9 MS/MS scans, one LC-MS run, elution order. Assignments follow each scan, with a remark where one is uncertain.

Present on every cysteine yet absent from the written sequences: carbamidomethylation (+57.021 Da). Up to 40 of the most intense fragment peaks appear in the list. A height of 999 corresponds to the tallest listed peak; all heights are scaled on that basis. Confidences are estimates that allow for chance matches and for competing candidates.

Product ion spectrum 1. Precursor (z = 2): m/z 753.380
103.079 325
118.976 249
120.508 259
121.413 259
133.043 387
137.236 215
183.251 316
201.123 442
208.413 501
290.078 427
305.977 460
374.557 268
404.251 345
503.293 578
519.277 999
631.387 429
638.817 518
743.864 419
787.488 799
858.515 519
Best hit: EVCEEAGVKGTLGR isolated at M+1
Probability: 90%
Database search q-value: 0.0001; Protein match: Diphosphoinositol polyphosphate phosphohydrolase 1 (NUDT3, O95989); Observed mass: 1504.745 Da (M+1 peak)
Ions assigned: 787.49 (y8), 503.29 (y5), 858.52 (y9), 638.82 (y12^2), 201.12 (a2), 631.39 (y6), 290.08 (int. CE), 743.86 (precursor-H2O^2), 133.04 (imm C(cam))

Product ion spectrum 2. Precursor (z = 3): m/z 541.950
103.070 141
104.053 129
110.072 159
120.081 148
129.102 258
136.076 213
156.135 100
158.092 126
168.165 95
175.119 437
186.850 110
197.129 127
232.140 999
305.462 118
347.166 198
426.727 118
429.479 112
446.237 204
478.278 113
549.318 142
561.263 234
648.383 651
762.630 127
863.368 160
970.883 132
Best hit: VGHAVLAINGMDVN[+0.9840]GR
Probability: 90%
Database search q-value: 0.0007; Protein match: Trafficking protein particle complex subunit 4 (TRAPPC4, Q9Y296); Observed mass: 1622.828 Da
Ions assigned: 232.14 (y2), 648.38 (b7), 175.12 (y1), 129.10 (a2), 561.26 (y5), 446.24 (y4), 347.17 (y3), 863.37 (y8), 110.07 (imm H), 104.05 (imm M), 158.09 (y1-NH3)

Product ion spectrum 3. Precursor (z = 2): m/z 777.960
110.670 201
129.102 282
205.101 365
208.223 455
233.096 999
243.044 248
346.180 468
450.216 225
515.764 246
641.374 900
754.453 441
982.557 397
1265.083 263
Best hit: TMLLLDILPSRGPK isolated at M+1
Probability: 90%
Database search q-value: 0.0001; Protein match: Death domain-containing protein CRADD (CRADD, P78560); Observed mass: 1553.905 Da (M+1 peak)
Ions assigned: 233.10 (b2), 641.37 (y6), 346.18 (b3), 754.45 (y7), 982.56 (y9), 205.10 (a2), 129.10 (y1-H2O)

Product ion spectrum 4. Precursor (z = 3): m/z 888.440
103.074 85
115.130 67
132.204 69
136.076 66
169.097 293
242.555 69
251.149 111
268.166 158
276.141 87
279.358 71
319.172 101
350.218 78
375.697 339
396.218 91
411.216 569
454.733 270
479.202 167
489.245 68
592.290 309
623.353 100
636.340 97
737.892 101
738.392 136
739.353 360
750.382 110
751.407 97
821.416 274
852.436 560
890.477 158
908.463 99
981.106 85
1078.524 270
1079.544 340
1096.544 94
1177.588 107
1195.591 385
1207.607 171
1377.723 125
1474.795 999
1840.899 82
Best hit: IYN[+0.9840]LGTGTGYSVLQM[+15.9949]VQAMEKASGK
Probability: 20%
Lower-ranked matches: IYNLGTGTGYSVLQM[+15.9949]VQAMEKASGK isolated at M+1 10%; IYNLGTGTGYSVLQ[+0.9840]M[+15.9949]VQAMEKASGK 5%
The extra dalton could be deamidation or an isotope peak.
Observed mass: 2662.298 Da
Ions assigned (top candidate): 411.22 (y8^2), 1195.59 (y11), 375.70 (y7^2), 821.42 (b8), 750.38 (y7), 1177.59 (y11-H2O), 136.08 (imm Y)

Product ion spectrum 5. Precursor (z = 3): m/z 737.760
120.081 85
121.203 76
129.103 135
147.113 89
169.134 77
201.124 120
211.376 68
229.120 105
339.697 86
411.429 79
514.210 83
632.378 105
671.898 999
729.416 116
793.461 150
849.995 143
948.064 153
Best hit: DISPVLKDPASFRAAIGLLAR isolated at M+1
Probability: 90%
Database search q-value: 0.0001; Protein match: Adenine phosphoribosyltransferase (APRT, P07741); Observed mass: 2210.258 Da (M+1 peak)
Ions assigned: 671.90 (y13^2), 948.06 (y18^2), 793.46 (y15^2), 850.00 (y16^2), 201.12 (a2), 729.42 (y14^2), 229.12 (b2), 632.38 (y18^3), 120.08 (imm F)

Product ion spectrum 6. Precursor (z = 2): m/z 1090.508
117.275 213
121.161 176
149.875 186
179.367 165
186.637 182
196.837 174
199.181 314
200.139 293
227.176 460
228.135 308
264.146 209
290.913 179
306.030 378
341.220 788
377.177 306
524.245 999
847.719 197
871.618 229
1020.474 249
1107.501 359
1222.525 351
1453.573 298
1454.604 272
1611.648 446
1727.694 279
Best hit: LLNLDGTCADSYSFVFSRD
Probability: 90%
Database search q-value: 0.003; Protein match: Retinol-binding protein 4 (RBP4, P02753); Observed mass: 2179.001 Da
Ions assigned: 524.25 (y4), 341.22 (b3), 227.18 (b2), 1611.65 (y14), 1107.50 (y9), 1222.53 (y10), 199.18 (a2), 228.14 (int. LN), 377.18 (y3), 200.14 (int. LN-CO), 1020.47 (y8)

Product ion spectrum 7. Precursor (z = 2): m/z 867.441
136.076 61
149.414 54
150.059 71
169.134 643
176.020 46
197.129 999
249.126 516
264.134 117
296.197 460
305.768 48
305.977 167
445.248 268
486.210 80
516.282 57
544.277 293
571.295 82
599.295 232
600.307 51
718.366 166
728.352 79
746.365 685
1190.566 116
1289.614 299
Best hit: HSGGFIFPPSYVPVVM
Probability: 90%
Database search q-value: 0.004; Observed mass: 1732.867 Da
Ions assigned: 197.13 (int. VP), 746.37 (b7), 169.13 (int. VP-CO), 249.13 (y2), 296.20 (int. VPV), 544.28 (int. PPSYV), 445.25 (y4), 599.30 (b6), 718.37 (a7), 1190.57 (b11), 571.30 (a6), 486.21 (b5), 728.35 (b7-H2O), 150.06 (y1), 136.08 (imm Y)

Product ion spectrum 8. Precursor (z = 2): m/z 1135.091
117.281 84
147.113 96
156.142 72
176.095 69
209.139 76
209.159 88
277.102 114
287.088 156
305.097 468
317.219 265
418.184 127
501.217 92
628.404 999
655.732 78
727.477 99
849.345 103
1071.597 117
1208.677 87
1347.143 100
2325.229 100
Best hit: [+26.0157]-MM[+15.9949]ITSQDVLHSWAVPTLGLK
Probability: 25%
Lower-ranked matches: [+26.0157]-M[+15.9949]MITSQDVLHSWAVPTLGLK 15%
The doubt is over which residue is modified.
Observed mass: 2268.167 Da
Ions assigned (top candidate): 628.40 (y6), 305.10 (b2), 317.22 (y3), 287.09 (b2-H2O), 418.18 (b3), 277.10 (a2), 849.35 (b7), 727.48 (y7), 147.11 (y1), 501.22 (b4-H2O), 1208.68 (y11)

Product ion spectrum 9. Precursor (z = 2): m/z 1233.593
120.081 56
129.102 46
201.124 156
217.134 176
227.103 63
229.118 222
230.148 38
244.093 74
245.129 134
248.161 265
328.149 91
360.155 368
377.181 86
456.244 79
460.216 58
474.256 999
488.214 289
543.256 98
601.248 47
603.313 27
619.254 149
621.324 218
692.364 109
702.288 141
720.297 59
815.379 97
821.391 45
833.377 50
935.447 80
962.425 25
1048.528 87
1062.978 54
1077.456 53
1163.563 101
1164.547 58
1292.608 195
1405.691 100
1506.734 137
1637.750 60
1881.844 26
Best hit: N[+0.9840]LIPFDQMTIEDLNEAFPETK
Probability: 98%
Protein match: ATP synthase peripheral stalk subunit d, mitochondrial (ATP5PD, O75947); Observed mass: 2465.171 Da
Ions assigned: 474.26 (y4), 360.16 (int. PFD), 488.21 (int. PFDQ), 248.16 (y2), 229.12 (b2), 621.32 (y5), 1292.61 (y11), 217.13 (int. PF-CO), 201.12 (a2), 619.25 (int. PFDQM), 1506.73 (y13), 245.13 (int. PF), 692.36 (y6), 1163.56 (y10), 1405.69 (y12), 328.15 (int. PET), 1048.53 (y9), 935.45 (y8), 456.24 (y4-H2O), 244.09 (int. DQ), 227.10 (int. PE), 1637.75 (y14), 120.08 (imm F), 1062.98 (y18^2), 129.10 (y1-H2O), 821.39 (y7), 230.15 (y2-H2O), 603.31 (y5-H2O)

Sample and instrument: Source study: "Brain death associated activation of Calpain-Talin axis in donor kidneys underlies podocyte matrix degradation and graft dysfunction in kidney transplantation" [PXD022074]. Organism of origin: Homo sapiens. Sample details: run type: fraction series; material: kidney cortex biopsy, pooled; fraction: gel slice 20. Cleavage enzyme: trypsin. Instrument for these spectra: Q Exactive HF.